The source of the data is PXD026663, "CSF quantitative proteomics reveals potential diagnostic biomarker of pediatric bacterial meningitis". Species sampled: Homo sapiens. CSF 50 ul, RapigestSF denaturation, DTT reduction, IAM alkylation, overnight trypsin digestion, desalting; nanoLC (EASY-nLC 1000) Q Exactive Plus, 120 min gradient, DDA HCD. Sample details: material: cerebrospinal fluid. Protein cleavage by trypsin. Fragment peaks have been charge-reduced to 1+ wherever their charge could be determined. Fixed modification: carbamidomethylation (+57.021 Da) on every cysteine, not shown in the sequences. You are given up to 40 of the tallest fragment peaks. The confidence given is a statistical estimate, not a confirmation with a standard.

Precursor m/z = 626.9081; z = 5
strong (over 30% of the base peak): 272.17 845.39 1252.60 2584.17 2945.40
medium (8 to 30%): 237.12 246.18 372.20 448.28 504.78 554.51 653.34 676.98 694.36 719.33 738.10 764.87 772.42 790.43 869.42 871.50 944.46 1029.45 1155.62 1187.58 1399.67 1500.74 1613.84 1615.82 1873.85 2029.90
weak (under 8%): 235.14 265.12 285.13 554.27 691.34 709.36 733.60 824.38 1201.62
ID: no confident match